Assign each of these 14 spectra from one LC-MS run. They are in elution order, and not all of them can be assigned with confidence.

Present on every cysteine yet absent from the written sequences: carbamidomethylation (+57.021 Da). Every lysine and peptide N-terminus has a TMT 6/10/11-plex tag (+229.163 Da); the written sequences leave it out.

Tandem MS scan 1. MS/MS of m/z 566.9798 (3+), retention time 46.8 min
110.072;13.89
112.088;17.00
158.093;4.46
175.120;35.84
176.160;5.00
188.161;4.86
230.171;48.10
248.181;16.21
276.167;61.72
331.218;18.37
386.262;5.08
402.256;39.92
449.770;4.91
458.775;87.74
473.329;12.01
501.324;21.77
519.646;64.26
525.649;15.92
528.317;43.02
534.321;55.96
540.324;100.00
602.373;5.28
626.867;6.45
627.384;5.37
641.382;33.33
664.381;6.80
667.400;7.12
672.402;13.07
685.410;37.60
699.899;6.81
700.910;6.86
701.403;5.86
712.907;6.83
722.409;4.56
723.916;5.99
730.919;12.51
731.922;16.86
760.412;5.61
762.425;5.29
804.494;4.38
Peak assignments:
y(1) +R	175.120
y(2) +T	276.167
y(6)++	458.775
b(1) +T	331.218
b(2) +A	402.256
b(3) +V	501.324
b(4) +T	602.373
y(1)-NH3	158.093
y(6)-H2O++	449.770
b(5)-H3PO4	685.410
a(3)	473.329
p-H3PO4+++	534.321
internal PKGE	641.382
immonium R-NH3	112.088
tag ion	230.171
Top candidate: TAVTT[Phospho]PKGETR
Chance of being right: 95%
Error: +3.3 ppm | Cleavages seen: 7 of 10 | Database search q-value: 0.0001 | Protein match: Active breakpoint cluster region-related protein (Abr, Q5SSL4) | Protein positions: 290-300 | Precursor neutral mass: 1697.918 Da

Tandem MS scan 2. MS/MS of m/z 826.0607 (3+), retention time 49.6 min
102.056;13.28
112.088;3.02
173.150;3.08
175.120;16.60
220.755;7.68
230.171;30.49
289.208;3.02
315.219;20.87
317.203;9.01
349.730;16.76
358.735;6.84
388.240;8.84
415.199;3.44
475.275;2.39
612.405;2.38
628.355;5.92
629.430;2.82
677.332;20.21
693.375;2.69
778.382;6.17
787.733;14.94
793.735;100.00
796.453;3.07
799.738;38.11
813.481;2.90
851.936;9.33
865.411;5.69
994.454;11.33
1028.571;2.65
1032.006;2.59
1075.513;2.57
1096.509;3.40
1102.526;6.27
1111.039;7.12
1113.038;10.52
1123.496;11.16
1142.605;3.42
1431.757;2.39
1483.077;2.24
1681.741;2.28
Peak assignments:
y(1) +R	175.120
y(3) +PK	629.430
y(3)++	315.219
b(1) +S	317.203
b(2) +A	388.240
b(3) +S	475.275
b(5) +SD	677.332
b(6) +T	778.382
b(7) +S	865.411
b(8) +E	994.454
b(9) +E	1123.496
y(3)-NH3	612.405
y(4)-H3PO4++	349.730
y(5)-H3PO4	813.481
y(7)-H3PO4	1028.571
y(8)-H3PO4	1142.605
y(9)-H3PO4++	628.355
a(1)	289.208
immonium E	102.056
immonium R-NH3	112.088
tag ion	230.171
Top candidate: SASSDTSEELNSQDS[Phospho]PKR
Chance of being right: 95%
Alternatives: SASSDTSEELNS[Phospho]QDSPKR (5%)
Error: +2.9 ppm | Cleavages seen: 10 of 17 | Protein match: Na(+)/H(+) exchange regulatory cofactor NHE-RF1 (Nherf1, P70441) | Protein positions: 283-300 | Precursor neutral mass: 2475.160 Da

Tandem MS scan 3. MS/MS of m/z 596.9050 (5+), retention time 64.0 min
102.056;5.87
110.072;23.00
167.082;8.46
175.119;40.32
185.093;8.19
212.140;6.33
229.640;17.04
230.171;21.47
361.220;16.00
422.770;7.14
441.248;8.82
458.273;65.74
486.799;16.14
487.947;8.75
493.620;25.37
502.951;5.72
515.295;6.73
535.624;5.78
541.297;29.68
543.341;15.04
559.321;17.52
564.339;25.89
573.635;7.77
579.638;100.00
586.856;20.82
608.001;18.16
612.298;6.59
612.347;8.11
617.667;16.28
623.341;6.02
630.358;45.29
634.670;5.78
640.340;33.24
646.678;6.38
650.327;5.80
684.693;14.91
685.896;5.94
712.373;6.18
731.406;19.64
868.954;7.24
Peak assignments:
y(1) +R	175.119
y(3) +SV	361.220
y(4) +P	458.273
y(4)++	229.640
y(5) +T	559.321
y(6) +A	630.358
y(7) +T	731.406
b(3)++ +QKE	422.770
b(5)++ +AG	486.799
b(6)++ +L	543.341
b(7)++ +S	586.856
b(12)+++	612.298
y(4)-NH3	441.248
y(6)-H2O	612.347
b(12)-H3PO4++	868.954
internal PS-H2O	167.082
internal PS	185.093
immonium E	102.056
immonium H	110.072
tag ion	230.171
Top candidate: QKEAGLSQS[Phospho]HDDLSNTTATPSVR
Chance of being right: 70%
Alternatives: QKEAGLSQSHDDLS[Phospho]NTTATPSVR (10%); QKEAGLSQSHDDLSNT[Phospho]TATPSVR (10%); QKEAGLS[Phospho]QSHDDLSNTTATPSVR (5%)
Precursor neutral mass: 2979.489 Da

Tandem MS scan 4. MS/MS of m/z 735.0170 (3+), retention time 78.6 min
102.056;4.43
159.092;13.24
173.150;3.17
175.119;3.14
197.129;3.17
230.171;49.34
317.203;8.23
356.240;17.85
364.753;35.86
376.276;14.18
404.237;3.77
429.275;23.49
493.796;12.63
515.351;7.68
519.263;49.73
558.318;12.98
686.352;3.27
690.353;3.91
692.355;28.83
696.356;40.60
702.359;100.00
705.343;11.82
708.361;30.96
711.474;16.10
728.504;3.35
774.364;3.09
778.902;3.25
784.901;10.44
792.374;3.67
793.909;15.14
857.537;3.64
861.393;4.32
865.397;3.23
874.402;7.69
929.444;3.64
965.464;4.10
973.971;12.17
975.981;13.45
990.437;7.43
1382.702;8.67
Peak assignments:
y(1) +K	376.276
y(4) +PVR	728.504
y(4)++	364.753
y(5) +E	857.537
y(5)++	429.275
y(6)++ +E	493.796
y(7)++ +E	558.318
b(1) +S	317.203
b(2) +S	404.237
b(3) +D	519.263
b(4) +W	705.343
b(5) +S	792.374
y(2)-NH3	515.351
y(4)-NH3	711.474
y(4)-NH3++	356.240
y(11)-H3PO4++	793.909
b(5)-H2O	774.364
b(6)-H3PO4	861.393
b(7)-H3PO4	990.437
b(13)-H3PO4++	865.397
p-H3PO4+++	702.359
internal PV	197.129
immonium E	102.056
immonium W	159.092
tag ion	230.171
Top candidate: SSDWSS[Phospho]EEEEPVRK
Chance of being right: 90%
Alternatives: SSDWS[Phospho]SEEEEPVRK (10%)
Error: +2.0 ppm | Cleavages seen: 10 of 13 | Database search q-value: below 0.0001 | Protein match: Atlastin-1 (Atl1, Q8BH66) | Protein positions: 18-31 | Precursor neutral mass: 2202.029 Da

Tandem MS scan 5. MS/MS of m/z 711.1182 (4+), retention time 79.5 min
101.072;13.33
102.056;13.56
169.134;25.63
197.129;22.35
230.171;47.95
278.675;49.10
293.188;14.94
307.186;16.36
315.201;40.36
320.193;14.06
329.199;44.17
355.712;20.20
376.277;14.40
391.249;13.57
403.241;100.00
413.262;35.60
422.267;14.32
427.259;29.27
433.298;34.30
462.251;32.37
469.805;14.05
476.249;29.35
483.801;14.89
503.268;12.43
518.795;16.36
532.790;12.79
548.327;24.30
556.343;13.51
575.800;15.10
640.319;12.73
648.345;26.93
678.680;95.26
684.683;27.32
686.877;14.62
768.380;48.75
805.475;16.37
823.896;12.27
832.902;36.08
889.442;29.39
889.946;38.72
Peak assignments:
y(1) +K	376.277
y(2) +G	433.298
y(3) +D	548.327
y(5) +TR	805.475
y(5)++	403.241
y(8)++ +ETD	575.800
y(9)++ +E	640.319
y(12)++ +GAQ	768.380
y(13)++ +E	832.902
y(14)++ +L	889.442
b(6)++	476.249
b(7)++ +I	532.790
y(13)-H2O++	823.896
b(3)-H3PO4	556.343
b(3)-H3PO4++	278.675
b(4)-H3PO4++	329.199
b(6)-H3PO4++	427.259
b(7)-H3PO4++	483.801
internal PV-CO	169.134
internal PV	197.129
immonium Q	101.072
immonium E	102.056
tag ion	230.171
y(14)++ 13C	889.946
Top candidate: RTS[Phospho]TPVILEGAQEETDTRDGK
Chance of being right: 65%
Alternatives: RTST[Phospho]PVILEGAQEETDTRDGK (15%); RT[Phospho]STPVILEGAQEETDTRDGK (15%)
Protein match: Biorientation of chromosomes in cell division protein 1-like 1 (Bod1l, E9Q6J5) | Protein positions: 654-674 | Precursor neutral mass: 2840.444 Da

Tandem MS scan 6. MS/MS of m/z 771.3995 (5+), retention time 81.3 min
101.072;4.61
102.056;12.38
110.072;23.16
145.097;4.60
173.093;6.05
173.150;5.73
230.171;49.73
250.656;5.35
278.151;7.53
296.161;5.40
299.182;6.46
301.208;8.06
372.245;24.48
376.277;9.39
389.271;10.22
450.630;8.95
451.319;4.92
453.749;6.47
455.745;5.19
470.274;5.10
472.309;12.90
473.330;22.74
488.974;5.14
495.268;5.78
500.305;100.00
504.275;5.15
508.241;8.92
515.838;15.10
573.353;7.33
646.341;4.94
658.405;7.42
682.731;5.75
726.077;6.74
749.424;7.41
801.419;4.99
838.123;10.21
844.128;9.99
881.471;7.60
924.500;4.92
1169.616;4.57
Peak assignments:
y(1) +K	376.277
y(2) +P	473.330
y(4)++ +AK	451.319
y(5)++ +E	515.838
y(6)++ +D	573.353
y(8)++ +AV	658.405
y(12)+++	682.731
y(14)+++ +AE	749.424
b(1) +A	301.208
b(2) +A	372.245
b(3) +Q	500.305
a(3)	472.309
internal TA-CO	145.097
internal TA	173.093
immonium Q	101.072
immonium E	102.056
tag ion	230.171
Top candidate: AAQPPT[Phospho]ETAESSQAEEEKDAVDEAKPK
Chance of being right: 30%
Alternatives: AAQPPTET[Phospho]AESSQAEEEKDAVDEAKPK (30%); AAQPPTETAES[Phospho]SQAEEEKDAVDEAKPK (15%); AAQPPTETAESS[Phospho]QAEEEKDAVDEAKPK (15%)
Protein match: Neuromodulin (Gap43, P06837) | Protein positions: 182-208 | Precursor neutral mass: 3851.961 Da

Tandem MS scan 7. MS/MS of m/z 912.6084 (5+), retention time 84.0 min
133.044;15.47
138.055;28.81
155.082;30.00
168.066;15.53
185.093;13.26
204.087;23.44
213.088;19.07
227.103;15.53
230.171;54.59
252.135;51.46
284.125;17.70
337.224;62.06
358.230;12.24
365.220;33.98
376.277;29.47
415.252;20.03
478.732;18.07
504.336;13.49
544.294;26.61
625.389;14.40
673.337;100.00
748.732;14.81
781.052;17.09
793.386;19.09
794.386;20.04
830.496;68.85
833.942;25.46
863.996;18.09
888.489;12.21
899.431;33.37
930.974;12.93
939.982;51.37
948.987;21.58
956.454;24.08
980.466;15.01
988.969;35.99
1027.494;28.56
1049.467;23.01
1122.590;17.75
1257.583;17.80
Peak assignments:
y(1) +K	376.277
y(2) +Q	504.336
y(6)	830.496
b(1) +Q	358.230
b(2) +G	415.252
b(3) +E	544.294
b(4) +E	673.337
b(6) +PE	899.431
b(7) +G	956.454
b(8) +A	1027.494
b(10) +TE	1257.583
y(17)-H3PO4++	988.969
internal PPG	252.135
internal PEG	284.125
internal PPGI	365.220
immonium C(cam)	133.044
tag ion	230.171
Top candidate: QGEEPEGATESTGNQESCPPGIPDTGSAS[Phospho]RPDT[Phospho]PGTAQK
Chance of being right: 15%
Alternatives: QGEEPEGATESTGNQESCPPGIPDTGS[Phospho]ASRPDT[Phospho]PGTAQK (10%); QGEEPEGATESTGNQES[Phospho]CPPGIPDTGSASRPDT[Phospho]PGTAQK (10%); QGEEPEGATESTGNQESCPPGIPDT[Phospho]GSASRPDT[Phospho]PGTAQK (10%)
Precursor neutral mass: 4558.006 Da

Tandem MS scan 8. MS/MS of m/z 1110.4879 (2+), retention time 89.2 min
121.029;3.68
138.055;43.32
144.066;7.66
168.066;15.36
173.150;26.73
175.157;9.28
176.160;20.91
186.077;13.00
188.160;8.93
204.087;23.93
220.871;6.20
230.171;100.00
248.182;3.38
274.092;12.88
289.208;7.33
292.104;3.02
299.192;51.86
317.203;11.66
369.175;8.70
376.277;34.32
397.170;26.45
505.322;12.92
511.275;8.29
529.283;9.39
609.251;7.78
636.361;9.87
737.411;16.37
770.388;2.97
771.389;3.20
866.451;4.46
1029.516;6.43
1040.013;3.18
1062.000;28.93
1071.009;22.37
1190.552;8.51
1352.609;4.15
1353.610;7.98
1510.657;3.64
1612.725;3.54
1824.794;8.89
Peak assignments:
y(1) +K	376.277
y(2) +E	505.322
y(3) +M	636.361
y(4) +T	737.411
y(5) +E	866.451
y(6) +Y	1029.516
y(8) +YC	1352.609
b(1) +S[Phospho]	397.170
b(3) +PD	609.251
b(3)-H3PO4	511.275
b(6)-H3PO4	770.388
a(1)	369.175
tag ion	230.171
Top candidate: S[Phospho]PDTSAYCYETMEK
Chance of being right: 98%
Error: +1.9 ppm | Cleavages seen: 9 of 13 | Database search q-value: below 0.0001 | Protein match: Microtubule-associated protein 1B (Map1b, P14873) | Protein positions: 2030-2043 | Precursor neutral mass: 2218.961 Da

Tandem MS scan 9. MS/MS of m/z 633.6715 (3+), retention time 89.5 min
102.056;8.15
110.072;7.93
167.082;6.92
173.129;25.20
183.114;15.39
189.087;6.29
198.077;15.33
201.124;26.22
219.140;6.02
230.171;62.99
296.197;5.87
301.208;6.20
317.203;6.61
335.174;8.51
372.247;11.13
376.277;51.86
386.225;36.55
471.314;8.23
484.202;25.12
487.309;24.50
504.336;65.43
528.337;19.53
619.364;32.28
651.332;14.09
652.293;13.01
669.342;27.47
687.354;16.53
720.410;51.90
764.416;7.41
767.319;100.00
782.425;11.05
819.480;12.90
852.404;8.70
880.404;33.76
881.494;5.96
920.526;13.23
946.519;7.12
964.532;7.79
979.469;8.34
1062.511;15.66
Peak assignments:
y(1) +K	376.277
y(2) +Q	504.336
y(3) +D	619.364
y(4) +T	720.410
y(5) +V	819.480
y(6) +T	920.526
b(1) +S	317.203
b(2) +S[Phospho]	484.202
b(4) +PA	652.293
b(5) +D	767.319
b(6) +L	880.404
b(7) +V	979.469
y(2)-NH3	487.309
b(2)-H3PO4	386.225
b(5)-H3PO4	669.342
b(6)-H3PO4	782.425
b(7)-H3PO4	881.494
b(8)-H2O	1062.511
a(6)	852.404
internal VT-CO	173.129
internal VT-H2O	183.114
internal VT	201.124
tag ion	230.171
Top candidate: SS[Phospho]PADLVTVTDQK
Chance of being right: 98%
Error: +6.5 ppm | Cleavages seen: 11 of 12 | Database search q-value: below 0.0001 | Protein match: Inositol monophosphatase 1 (Impa1, O55023) | Protein positions: 37-49 | Precursor neutral mass: 1897.993 Da

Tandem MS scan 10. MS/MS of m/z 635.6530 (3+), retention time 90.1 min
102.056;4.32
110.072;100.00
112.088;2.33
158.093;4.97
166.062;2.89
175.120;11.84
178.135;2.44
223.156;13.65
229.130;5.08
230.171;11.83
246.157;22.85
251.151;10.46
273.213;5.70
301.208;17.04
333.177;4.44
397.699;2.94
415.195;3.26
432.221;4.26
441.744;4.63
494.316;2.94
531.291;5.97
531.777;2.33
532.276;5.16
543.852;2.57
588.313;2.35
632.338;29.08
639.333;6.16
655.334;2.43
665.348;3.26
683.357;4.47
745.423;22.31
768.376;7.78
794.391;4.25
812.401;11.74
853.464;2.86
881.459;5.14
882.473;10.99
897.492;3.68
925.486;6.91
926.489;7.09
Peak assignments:
y(1) +R	175.120
y(2) +A	246.157
y(4) +GE	432.221
y(5) +V	531.291
y(6) +T	632.338
y(7) +I	745.423
y(8)++ +H	441.744
b(1) +A	301.208
y(1)-NH3	158.093
y(2)-NH3	229.130
y(4)-NH3	415.195
b(5)-H3PO4	683.357
b(6)-H3PO4	812.401
b(7)-H3PO4	925.486
b(8)-H3PO4++	531.777
b(9)-H3PO4++	588.313
a(1)	273.213
internal IH-CO	223.156
internal IH	251.151
immonium E	102.056
immonium H	110.072
immonium R-NH3	112.088
tag ion	230.171
b(7)-H3PO4 13C	926.489
Top candidate: APTS[Phospho]DEIHITVGEAR
Chance of being right: 65%
Alternatives: APT[Phospho]SDEIHITVGEAR (30%)
Protein match: Protein kinase C gamma type (Prkcg, P63318) | Protein positions: 167-181 | Precursor neutral mass: 1903.937 Da

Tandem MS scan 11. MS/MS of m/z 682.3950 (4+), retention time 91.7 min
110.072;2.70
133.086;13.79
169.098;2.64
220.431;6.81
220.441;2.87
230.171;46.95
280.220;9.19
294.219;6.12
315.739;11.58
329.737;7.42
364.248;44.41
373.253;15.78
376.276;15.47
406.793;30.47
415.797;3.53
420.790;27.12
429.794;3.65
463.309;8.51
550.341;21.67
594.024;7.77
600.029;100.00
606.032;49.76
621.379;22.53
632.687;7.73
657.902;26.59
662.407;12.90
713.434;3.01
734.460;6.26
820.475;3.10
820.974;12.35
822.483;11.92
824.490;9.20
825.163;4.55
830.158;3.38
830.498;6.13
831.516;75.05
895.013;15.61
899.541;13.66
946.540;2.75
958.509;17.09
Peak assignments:
y(1) +K	376.276
y(2) +S	463.309
y(3) +S	550.341
y(4) +A	621.379
y(5) +L	734.460
y(6) +P	831.516
y(7) +D	946.540
y(13)++	895.013
b(1)++ +K	294.219
b(2)++ +A	329.737
b(11)+++	632.687
b(3)-H3PO4++	364.248
b(4)-H3PO4++	420.790
b(11)-H3PO4++	899.541
p-H3PO4++++	657.902
internal PA	169.098
tag ion	230.171
Top candidate: KAS[Phospho]LPASEKTDPLASSK
Chance of being right: 95%
Error: +2.6 ppm | Cleavages seen: 10 of 16 | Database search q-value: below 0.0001 | Protein match: G protein-regulated inducer of neurite outgrowth 1 (Gprin1, Q3UNH4) | Protein positions: 466-482 | Precursor neutral mass: 2725.551 Da

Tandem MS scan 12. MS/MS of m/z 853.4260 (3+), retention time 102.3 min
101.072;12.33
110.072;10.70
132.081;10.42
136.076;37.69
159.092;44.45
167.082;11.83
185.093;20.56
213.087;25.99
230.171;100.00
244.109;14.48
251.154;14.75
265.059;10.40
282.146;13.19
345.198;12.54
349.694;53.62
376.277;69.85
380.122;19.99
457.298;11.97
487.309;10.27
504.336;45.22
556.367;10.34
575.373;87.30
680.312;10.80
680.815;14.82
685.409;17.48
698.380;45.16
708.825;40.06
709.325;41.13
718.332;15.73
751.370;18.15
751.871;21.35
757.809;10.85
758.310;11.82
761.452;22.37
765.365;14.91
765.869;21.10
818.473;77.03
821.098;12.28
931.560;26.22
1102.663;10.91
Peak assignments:
y(1) +K	376.277
y(2) +Q	504.336
y(3) +A	575.373
y(4) +W	761.452
y(5) +G	818.473
y(6) +L	931.560
b(1) +D	345.198
b(2)++ +R	251.154
b(11)++	757.809
y(2)-NH3	487.309
b(4)-H3PO4	698.380
b(4)-H3PO4++	349.694
b(10)-H3PO4++	680.312
b(11)-H3PO4++	708.825
b(12)-H3PO4++	765.365
internal PS-H2O	167.082
internal PS	185.093
internal GW	244.109
internal S[Phospho]P	265.059
immonium Q	101.072
immonium W	159.092
tag ion	230.171
b(10)-H3PO4++ 13C	680.815
b(11)-H3PO4++ 13C	709.325
b(11)++ 13C	758.310
b(12)-H3PO4++ 13C	765.869
Top candidate: DRQS[Phospho]PSTCSEGLLGWAQK
Chance of being right: 98%
Error: +6.2 ppm | Cleavages seen: 9 of 17 | Protein match: 182 kDa tankyrase-1-binding protein (Tnks1bp1, P58871) | Protein positions: 710-727 | Precursor neutral mass: 2557.256 Da

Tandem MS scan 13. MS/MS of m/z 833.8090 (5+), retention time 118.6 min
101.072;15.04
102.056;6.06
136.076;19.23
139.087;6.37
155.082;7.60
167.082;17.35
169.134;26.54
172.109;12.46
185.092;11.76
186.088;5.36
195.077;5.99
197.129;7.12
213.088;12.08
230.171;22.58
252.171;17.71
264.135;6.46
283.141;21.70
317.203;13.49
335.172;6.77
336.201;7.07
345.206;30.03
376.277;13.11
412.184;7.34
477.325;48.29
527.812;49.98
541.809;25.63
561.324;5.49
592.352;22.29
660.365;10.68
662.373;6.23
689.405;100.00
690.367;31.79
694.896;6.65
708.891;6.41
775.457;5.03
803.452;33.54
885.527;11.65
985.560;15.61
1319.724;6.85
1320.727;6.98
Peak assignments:
y(1) +K	376.277
y(2) +T	477.325
y(3) +D	592.352
y(4) +P	689.405
y(4)++	345.206
y(6) +PV	885.527
b(1) +S	317.203
b(3) +PF	561.324
b(4) +E	690.367
b(5) +I	803.452
y(4)-H2O++	336.201
b(7)-H3PO4	985.560
a(4)	662.373
a(5)	775.457
internal PG	155.082
internal SP-H2O	167.082
internal VP-CO	169.134
internal SP	185.092
internal GQ	186.088
internal VP	197.129
internal PD	213.088
internal PGQ	283.141
internal PGQE	412.184
immonium Q	101.072
immonium E	102.056
tag ion	230.171
Top candidate: SPFEIIS[Phospho]PPASPPEM[Oxidation]TGQRVPSAPGQES[Phospho]PVPDTK
Chance of being right: 40%
Alternatives: SPFEIIS[Phospho]PPAS[Phospho]PPEM[Oxidation]TGQRVPSAPGQESPVPDTK (35%); SPFEIIS[Phospho]PPASPPEM[Oxidation]TGQRVPS[Phospho]APGQESPVPDTK (5%)
Protein match: Microtubule-associated protein 1A (Map1a, Q9QYR6) | Protein positions: 1762-1795 | Precursor neutral mass: 4164.009 Da

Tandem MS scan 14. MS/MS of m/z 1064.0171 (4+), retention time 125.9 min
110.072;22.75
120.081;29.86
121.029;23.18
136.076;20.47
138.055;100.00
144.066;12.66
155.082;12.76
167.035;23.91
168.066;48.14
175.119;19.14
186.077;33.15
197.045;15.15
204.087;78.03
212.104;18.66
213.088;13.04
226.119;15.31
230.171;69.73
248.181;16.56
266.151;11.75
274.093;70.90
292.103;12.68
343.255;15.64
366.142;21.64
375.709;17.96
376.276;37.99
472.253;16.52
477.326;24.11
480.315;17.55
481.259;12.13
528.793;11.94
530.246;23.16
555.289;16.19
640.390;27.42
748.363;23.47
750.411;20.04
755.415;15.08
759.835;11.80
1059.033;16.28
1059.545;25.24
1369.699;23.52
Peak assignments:
y(1) +K	376.276
y(2) +T	477.326
y(3) +Y	640.390
y(4) +D	755.415
y(6)++ +ST	472.253
y(10)	1369.699
y(17)++	1059.033
b(1) +L	343.255
b(2) +H	480.315
b(7)++	530.246
b(11)++	759.835
b(5)-H3PO4	750.411
b(5)-H3PO4++	375.709
b(7)-H3PO4++	481.259
immonium H	110.072
immonium F	120.081
immonium Y	136.076
tag ion	230.171
Top candidate: LHSS[Phospho]NPNLCADIEFQTPPSHLTDPLESSTDYTK
Chance of being right: 45%
Alternatives: LHS[Phospho]SNPNLCADIEFQTPPSHLTDPLESSTDYTK (40%)
Protein match: Oxysterol-binding protein-related protein 6 (Osbpl6, Q8BXR9) | Protein positions: 366-398 | Precursor neutral mass: 4252.039 Da

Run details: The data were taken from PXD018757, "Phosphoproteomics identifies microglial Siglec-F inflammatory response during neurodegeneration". Origin (species): Mus musculus. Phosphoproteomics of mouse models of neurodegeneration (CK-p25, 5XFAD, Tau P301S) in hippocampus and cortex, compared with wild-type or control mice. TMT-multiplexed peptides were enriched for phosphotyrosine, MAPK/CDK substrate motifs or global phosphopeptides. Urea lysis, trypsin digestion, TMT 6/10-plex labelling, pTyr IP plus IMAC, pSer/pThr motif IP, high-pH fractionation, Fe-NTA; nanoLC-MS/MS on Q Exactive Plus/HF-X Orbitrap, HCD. Sample conditions: method: TMT labelled, phosphopeptide enrichment, LC-MS/MS. Protease: trypsin. Fragmentation method: HCD.